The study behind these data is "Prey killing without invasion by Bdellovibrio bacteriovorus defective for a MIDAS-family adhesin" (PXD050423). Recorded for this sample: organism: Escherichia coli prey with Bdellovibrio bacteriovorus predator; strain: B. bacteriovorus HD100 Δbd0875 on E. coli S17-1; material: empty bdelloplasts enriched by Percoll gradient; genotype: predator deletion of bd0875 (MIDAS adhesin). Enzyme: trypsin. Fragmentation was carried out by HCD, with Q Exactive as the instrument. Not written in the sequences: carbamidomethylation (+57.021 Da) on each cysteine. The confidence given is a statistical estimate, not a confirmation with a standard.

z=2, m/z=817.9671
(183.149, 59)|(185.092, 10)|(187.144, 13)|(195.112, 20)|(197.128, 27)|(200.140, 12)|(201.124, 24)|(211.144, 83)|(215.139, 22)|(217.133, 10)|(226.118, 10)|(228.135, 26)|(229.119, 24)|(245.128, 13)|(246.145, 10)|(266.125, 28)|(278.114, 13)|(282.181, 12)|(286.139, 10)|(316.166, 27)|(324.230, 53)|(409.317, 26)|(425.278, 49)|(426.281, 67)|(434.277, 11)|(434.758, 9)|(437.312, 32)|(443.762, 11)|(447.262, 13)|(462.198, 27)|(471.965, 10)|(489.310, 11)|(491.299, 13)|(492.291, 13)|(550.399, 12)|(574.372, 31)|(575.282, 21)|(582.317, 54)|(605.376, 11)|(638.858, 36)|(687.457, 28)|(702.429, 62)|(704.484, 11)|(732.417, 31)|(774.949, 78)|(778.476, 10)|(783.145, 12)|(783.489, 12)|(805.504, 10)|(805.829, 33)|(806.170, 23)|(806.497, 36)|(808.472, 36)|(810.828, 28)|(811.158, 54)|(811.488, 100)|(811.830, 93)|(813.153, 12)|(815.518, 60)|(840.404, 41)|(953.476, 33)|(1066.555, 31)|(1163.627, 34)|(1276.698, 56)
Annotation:
* 246.145 = y2+
* 211.144 = b2+
* 324.230 = b3+
* 437.312 = b4+
* 550.399 = b5+
* 687.457 = b6+
* 815.518 = b7+
* 1276.698 = b11+
* 638.858 = b11++
* 228.135 = y2-H2O+
* 229.119 = y2-NH3+
* 491.299 = b9-H2O++
* 183.149 = a2+
* 409.317 = a4+
* 462.198 = int PSYN
* 492.291 = int LIHQ
* 574.372 = int PLLIH
* 575.282 = int PSYNL
* 702.429 = int PLLIHQ
First choice: IPLLIHQPSYNLLN
Confidence in the match: 99%
Formula: C77H123N19O20
Error: +0.3 ppm
Matched intensity: 36%
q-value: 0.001
Neutral mass: 1633.920 Da